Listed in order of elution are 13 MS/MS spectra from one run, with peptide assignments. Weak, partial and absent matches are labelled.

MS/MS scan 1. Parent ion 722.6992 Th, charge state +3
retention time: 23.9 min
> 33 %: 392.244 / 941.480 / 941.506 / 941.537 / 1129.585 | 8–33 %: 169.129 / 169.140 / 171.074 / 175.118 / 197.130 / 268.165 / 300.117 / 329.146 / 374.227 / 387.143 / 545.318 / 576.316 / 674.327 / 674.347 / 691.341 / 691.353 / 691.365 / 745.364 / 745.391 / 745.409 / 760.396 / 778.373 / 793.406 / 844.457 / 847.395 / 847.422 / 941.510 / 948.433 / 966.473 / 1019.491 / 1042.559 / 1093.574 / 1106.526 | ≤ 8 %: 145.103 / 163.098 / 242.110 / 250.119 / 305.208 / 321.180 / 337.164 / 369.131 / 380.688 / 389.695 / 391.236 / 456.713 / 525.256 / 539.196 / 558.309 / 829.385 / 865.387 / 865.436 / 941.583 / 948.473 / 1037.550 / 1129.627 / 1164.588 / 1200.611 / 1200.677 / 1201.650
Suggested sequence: (+304.21)-SPSDSSTASTPVAEQIER - confident
PTMs: an iTRAQ 8-plex tag on the N-terminus; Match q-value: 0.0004; Observed mass: 2165.076 Da; Order not fixed by the main ion series: P2-D4, E14-E17
Peak assignments: 175.118 y1, 674.347 y5, 745.391 y6, 844.457 y7, 941.506 y8, 1042.559 y9, 1129.585 y10, 1200.611 y11, 392.244 b1, 691.353 b4, 778.373 b5, 865.436 b6, 966.473 b7, 558.309 b3-18, 847.422 b6-18, 948.473 b7-18, 1019.491 b8-18, 1106.526 b9-18, 197.130 int PV, 268.165 int PVA, 300.117 int PSD, 329.146 int AEQ

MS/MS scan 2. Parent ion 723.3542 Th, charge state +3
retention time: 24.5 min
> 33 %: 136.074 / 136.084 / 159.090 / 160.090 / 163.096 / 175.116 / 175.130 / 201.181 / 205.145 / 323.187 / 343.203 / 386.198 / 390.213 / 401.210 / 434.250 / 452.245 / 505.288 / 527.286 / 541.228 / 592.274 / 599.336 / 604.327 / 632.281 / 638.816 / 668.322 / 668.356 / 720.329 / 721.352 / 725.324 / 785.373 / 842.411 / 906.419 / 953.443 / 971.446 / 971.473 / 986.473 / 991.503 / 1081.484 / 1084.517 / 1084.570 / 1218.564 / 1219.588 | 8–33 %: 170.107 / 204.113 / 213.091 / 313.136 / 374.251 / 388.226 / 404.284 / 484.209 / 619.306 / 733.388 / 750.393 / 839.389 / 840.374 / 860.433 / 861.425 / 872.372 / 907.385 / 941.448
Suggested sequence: (+304.21)-EAYM(+15.99)GNVLQGGEGQAPAR - fairly confident
PTMs: an iTRAQ 8-plex tag on the N-terminus and oxidation on M4; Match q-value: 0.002; Observed mass: 2167.041 Da; Order not fixed by the main ion series: M4-N6, V7-Q9, G10-E12, G13-A15, P16-A17
Peak assignments: 175.116 y1, 343.203 y3, 599.336 y6, 842.411 y9, 434.250 b1, 505.288 b2, 668.356 b3, 986.473 b6, 953.443 y10-17, 136.074 immonium Y

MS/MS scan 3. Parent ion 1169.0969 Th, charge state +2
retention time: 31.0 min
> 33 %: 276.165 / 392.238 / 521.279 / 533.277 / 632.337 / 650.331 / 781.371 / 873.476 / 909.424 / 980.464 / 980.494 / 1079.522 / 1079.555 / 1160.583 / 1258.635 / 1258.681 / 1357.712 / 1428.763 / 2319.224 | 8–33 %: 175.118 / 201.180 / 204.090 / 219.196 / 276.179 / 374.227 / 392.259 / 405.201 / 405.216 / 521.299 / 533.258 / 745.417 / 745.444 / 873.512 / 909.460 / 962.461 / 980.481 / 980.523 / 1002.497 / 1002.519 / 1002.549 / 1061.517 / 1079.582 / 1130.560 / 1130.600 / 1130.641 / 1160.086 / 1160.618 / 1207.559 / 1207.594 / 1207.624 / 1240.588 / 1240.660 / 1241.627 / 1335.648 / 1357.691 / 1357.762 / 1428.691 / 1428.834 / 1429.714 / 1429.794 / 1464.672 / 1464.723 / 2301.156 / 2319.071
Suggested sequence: (+304.21)-SEEMQAVQQEQLVQETR - confident
PTMs: an iTRAQ 8-plex tag on the N-terminus; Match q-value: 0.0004; Observed mass: 2336.179 Da; Order not fixed by the main ion series: none
Peak assignments: 175.118 y1, 276.165 y2, 405.216 y3, 533.277 y4, 632.337 y5, 745.417 y6, 873.476 y7, 1002.519 y8, 1130.560 y9, 1258.635 y10, 1357.712 y11, 1428.763 y12, 392.238 b1, 521.279 b2, 650.331 b3, 781.371 b4, 909.424 b5, 980.464 b6, 1079.522 b7, 1207.594 b8, 1335.648 b9, 1464.672 b10, 1241.627 y10-17, 962.461 b6-18, 1061.517 b7-18, 1160.086 prec-18^2, 1160.583 prec-17^2

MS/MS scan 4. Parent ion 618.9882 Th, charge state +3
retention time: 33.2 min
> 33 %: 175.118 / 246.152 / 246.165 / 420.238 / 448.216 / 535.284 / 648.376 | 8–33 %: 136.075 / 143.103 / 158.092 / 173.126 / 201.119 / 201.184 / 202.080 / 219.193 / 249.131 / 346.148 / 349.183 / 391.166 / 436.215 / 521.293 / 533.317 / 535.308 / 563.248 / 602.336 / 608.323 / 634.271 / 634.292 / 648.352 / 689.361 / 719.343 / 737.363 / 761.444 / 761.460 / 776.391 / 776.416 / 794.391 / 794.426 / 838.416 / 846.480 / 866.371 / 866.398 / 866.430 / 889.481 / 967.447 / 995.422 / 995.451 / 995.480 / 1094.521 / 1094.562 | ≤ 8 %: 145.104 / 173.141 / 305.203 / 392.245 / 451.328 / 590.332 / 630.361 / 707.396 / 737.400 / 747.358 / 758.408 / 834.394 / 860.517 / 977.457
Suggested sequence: (+304.21)-SESEEEVLLVSSSR - confident
PTMs: an iTRAQ 8-plex tag on the N-terminus; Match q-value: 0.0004; Observed mass: 1853.943 Da; Order not fixed by the main ion series: none
Peak assignments: 175.118 y1, 349.183 y3, 436.215 y4, 535.284 y5, 648.376 y6, 761.444 y7, 860.517 y8, 392.245 b1, 521.293 b2, 608.323 b3, 737.363 b4, 866.398 b5, 995.451 b6, 1094.521 b7, 158.092 y1-17, 630.361 y6-18, 719.343 b4-18, 838.416 a5, 967.447 a6

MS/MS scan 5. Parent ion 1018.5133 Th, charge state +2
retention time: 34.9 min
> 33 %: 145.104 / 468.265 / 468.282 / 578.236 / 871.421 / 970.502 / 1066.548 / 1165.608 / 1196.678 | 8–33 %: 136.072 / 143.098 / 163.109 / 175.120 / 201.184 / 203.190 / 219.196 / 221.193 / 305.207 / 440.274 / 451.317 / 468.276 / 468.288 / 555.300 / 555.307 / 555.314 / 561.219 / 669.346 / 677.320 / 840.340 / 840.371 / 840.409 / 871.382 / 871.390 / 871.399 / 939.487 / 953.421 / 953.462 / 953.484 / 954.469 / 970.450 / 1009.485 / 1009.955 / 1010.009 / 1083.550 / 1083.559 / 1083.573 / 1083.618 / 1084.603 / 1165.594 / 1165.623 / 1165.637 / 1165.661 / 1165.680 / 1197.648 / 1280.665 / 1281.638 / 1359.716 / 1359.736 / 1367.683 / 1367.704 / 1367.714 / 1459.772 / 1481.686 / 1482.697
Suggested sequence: (+304.21)-YSNSDVIIYVGC(+57.02)GER - confident
PTMs: an iTRAQ 8-plex tag on the N-terminus and carbamidomethylation on C12; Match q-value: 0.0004; Observed mass: 2035.012 Da; Order not fixed by the main ion series: S4-D5, G11-E14
Peak assignments: 175.120 y1, 578.236 y5, 840.371 y7, 953.462 y8, 1066.548 y9, 1165.608 y10, 1367.683 y12, 1481.686 y13, 468.276 b1, 555.307 b2, 669.346 b3, 871.421 b5, 1083.559 b7, 1359.716 b9, 561.219 y5-17, 440.274 a1, 1009.485 prec-18^2, 1010.009 prec-17^2

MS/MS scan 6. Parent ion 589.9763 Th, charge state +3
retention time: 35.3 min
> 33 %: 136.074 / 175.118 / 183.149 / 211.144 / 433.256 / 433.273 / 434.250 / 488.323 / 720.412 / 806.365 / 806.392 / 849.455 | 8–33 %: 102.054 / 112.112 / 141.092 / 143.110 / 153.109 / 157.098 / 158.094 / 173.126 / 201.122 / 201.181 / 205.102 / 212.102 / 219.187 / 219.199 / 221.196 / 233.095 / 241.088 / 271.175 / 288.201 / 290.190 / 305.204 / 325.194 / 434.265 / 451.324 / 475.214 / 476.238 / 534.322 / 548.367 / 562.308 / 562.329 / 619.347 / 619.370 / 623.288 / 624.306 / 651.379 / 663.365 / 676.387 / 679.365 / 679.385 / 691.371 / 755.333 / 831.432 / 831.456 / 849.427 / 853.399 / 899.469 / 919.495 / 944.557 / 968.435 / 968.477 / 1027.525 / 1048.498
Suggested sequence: (+304.21)-QEEDLETMTVLR - confident
PTMs: an iTRAQ 8-plex tag on the N-terminus; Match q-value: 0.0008; Observed mass: 1766.907 Da; Order not fixed by the main ion series: T9-V10
Peak assignments: 175.118 y1, 288.201 y2, 488.323 y4, 619.370 y5, 720.412 y6, 849.455 y7, 433.273 b1, 562.308 b2, 691.371 b3, 806.392 b4, 1048.498 b6, 158.094 y1-17, 271.175 y2-17, 831.432 y7-18, 534.322 a2, 663.365 a3

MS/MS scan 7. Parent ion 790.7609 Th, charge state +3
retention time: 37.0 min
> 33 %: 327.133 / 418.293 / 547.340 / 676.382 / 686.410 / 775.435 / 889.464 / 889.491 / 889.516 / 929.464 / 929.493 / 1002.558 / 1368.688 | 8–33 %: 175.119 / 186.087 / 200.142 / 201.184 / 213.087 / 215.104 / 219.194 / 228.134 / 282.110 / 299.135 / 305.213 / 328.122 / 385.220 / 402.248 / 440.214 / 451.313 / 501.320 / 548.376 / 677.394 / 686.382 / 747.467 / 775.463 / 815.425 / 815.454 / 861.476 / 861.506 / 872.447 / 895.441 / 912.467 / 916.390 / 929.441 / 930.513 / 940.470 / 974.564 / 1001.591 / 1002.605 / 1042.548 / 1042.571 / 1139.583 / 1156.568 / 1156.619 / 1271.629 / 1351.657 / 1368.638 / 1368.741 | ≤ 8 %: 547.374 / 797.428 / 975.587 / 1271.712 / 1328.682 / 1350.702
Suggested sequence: (+304.21)-IEEVNLPDNINEGQVQVR - confident
PTMs: an iTRAQ 8-plex tag on the N-terminus; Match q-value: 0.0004; Observed mass: 2369.261 Da; Order not fixed by the main ion series: G13-Q14, Q16-V17
Peak assignments: 175.119 y1, 402.248 y3, 501.320 y4, 686.382 y6, 815.425 y7, 929.493 y8, 1042.571 y9, 1156.619 y10, 1271.629 y11, 1368.688 y12, 912.467 y16^2, 418.293 b1, 547.340 b2, 676.382 b3, 775.463 b4, 889.491 b5, 1002.558 b6, 1328.682 b9, 385.220 y3-17, 797.428 y7-18, 1139.583 y10-17, 1350.702 y12-18, 1351.657 y12-17, 186.087 int GQ, 213.087 int PD, 228.134 int NL, 440.214 int NLPD, 305.213 whole tag

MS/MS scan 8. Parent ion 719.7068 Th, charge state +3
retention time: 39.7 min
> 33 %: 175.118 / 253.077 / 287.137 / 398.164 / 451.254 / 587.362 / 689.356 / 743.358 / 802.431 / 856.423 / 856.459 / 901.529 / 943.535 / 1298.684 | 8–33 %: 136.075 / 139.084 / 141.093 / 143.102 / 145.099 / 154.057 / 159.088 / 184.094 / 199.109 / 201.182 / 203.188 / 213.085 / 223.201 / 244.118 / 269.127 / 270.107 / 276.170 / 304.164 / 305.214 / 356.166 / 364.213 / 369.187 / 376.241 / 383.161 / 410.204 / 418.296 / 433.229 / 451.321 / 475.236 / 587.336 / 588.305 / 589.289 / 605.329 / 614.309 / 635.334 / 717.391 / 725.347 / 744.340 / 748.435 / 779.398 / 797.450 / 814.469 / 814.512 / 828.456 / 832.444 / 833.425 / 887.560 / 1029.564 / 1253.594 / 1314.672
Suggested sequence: unassigned
Observed mass: 2156.099 Da

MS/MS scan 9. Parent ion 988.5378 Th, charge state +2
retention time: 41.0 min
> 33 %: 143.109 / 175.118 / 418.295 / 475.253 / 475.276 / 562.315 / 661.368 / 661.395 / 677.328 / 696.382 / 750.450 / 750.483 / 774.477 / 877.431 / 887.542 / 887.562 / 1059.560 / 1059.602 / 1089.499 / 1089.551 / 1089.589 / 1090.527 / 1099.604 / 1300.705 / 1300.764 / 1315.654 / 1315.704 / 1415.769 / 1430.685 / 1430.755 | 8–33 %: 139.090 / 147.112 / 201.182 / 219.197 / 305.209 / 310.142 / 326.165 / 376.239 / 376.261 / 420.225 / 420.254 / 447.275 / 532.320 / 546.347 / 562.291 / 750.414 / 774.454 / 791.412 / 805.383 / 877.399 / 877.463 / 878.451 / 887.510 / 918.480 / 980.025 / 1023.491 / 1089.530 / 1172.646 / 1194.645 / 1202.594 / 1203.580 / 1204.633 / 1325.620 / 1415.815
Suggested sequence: (+304.21)-IQDLLPDSSIDAQTR - confident
PTMs: an iTRAQ 8-plex tag on the N-terminus; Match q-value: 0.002; Observed mass: 1975.061 Da; Order not fixed by the main ion series: P6-D7, S8-T14
Peak assignments: 175.118 y1, 877.431 y8, 1089.530 y10, 1202.594 y11, 1315.704 y12, 1430.685 y13, 418.295 b1, 546.347 b2, 661.395 b3, 774.477 b4, 887.542 b5, 980.025 prec-17^2, 305.209 whole tag

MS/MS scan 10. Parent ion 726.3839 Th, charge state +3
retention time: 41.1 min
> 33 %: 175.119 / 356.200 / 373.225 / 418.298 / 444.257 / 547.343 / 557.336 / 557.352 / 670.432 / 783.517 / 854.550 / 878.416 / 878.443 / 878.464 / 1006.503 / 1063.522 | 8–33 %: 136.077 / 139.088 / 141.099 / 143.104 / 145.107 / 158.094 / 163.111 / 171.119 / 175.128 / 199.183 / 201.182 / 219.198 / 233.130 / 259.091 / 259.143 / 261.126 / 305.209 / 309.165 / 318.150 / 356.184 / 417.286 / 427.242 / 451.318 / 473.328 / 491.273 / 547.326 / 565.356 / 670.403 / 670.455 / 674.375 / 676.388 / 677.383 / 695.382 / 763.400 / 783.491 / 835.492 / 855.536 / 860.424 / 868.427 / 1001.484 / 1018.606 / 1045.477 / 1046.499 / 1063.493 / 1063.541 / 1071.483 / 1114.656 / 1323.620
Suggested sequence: (+304.21)-IEESDQGPYAIILAPTR - fairly confident
PTMs: an iTRAQ 8-plex tag on the N-terminus; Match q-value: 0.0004; Observed mass: 2176.130 Da; Order not fixed by the main ion series: P8-Y9, P15-T16
Peak assignments: 175.119 y1, 373.225 y3, 444.257 y4, 557.336 y5, 670.432 y6, 783.517 y7, 854.550 y8, 1114.656 y10, 418.298 b1, 547.343 b2, 676.388 b3, 763.400 b4, 878.443 b5, 1006.503 b6, 1063.522 b7, 1323.620 b9, 158.094 y1-17, 259.143 y2-17, 356.200 y3-17, 860.424 b5-18, 1046.499 b7-17, 233.130 int PY-28, 259.091 int EE, 261.126 int PY, 136.077 immonium Y

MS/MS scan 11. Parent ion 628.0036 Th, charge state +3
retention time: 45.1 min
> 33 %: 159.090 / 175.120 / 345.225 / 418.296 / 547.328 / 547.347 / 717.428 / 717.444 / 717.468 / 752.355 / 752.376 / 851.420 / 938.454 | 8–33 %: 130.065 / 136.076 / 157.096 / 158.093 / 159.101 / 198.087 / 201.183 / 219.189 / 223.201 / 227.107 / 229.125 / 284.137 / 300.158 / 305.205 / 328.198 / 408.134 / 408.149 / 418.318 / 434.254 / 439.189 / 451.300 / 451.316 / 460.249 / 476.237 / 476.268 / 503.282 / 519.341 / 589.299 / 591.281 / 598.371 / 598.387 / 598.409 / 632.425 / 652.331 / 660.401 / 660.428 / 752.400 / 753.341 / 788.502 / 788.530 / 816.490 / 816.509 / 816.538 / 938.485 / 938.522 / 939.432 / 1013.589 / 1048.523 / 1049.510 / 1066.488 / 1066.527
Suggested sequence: (+304.21)-LEIGVQSVYEDVAR - confident
PTMs: an iTRAQ 8-plex tag on the N-terminus; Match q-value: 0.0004; Observed mass: 1880.989 Da; Order not fixed by the main ion series: V12-A13
Peak assignments: 175.120 y1, 345.225 y3, 460.249 y4, 589.299 y5, 752.355 y6, 851.420 y7, 938.454 y8, 1066.527 y9, 418.296 b1, 547.347 b2, 660.428 b3, 717.444 b4, 816.509 b5, 158.093 y1-17, 229.125 y2-17, 328.198 y3-17, 1048.523 y9-18, 1049.510 y9-17, 1013.589 b7-18, 519.341 a2, 632.425 a3, 157.096 int GV, 136.076 immonium Y

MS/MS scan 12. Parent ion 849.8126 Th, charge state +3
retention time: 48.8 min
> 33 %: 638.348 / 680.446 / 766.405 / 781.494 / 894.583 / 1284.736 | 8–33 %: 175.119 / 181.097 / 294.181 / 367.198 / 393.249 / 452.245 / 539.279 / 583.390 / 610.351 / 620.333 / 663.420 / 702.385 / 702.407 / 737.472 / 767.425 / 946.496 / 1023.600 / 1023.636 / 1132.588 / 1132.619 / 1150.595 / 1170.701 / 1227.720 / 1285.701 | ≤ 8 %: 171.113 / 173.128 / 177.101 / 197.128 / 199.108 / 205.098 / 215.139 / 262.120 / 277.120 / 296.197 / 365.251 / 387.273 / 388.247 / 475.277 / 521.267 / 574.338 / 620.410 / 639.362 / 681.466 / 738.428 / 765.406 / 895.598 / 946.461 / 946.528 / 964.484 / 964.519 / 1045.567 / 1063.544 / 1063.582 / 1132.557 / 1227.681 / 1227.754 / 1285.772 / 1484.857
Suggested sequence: (+304.21)-M(+15.99)SVQPTVSLGGFEITPPVVLR - confident
PTMs: an iTRAQ 8-plex tag on the N-terminus and oxidation on M1; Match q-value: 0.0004; Observed mass: 2546.416 Da; Order not fixed by the main ion series: P5-T6, P17-V18, V19-L20
Peak assignments: 175.119 y1, 387.273 y3, 583.390 y5, 680.446 y6, 781.494 y7, 894.583 y8, 1023.636 y9, 1170.701 y10, 1227.720 y11, 1284.736 y12, 1484.857 y14, 452.245 b1, 539.279 b2, 638.348 b3, 766.405 b4, 964.519 b6, 1063.582 b7, 1150.595 b8, 663.420 y6-17, 946.528 y18-18^2, 521.267 b2-18, 620.333 b3-18, 702.407 b4-64, 946.496 b6-18, 1045.567 b7-18, 1132.588 b8-18, 610.351 a3, 171.113 int LG, 177.101 int GF-28, 181.097 int PT-18, 197.128 int PV, 199.108 int PT, 205.098 int GF, 215.139 int IT, 262.120 int GGF, 277.120 int FE, 294.181 int PPV, 296.197 int PVV, 393.249 int PPVV

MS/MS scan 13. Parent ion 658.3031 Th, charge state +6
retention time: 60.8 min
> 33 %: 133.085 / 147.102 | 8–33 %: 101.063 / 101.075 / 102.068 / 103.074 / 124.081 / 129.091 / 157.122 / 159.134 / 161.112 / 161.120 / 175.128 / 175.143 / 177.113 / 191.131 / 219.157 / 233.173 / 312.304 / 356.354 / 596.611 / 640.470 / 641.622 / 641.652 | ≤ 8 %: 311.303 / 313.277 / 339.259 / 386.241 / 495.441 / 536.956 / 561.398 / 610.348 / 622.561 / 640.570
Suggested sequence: not identified
Observed mass: 3943.775 Da

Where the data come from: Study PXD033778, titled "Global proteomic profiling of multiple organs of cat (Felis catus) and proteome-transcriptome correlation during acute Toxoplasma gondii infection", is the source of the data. Sample organism: Felis catus. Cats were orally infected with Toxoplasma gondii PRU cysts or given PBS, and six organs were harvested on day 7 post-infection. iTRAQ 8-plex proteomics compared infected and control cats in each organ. Experimental condition: time: 7 days post-infection. The sample was digested using trypsin. What were the spectra measured on? TripleTOF 5600.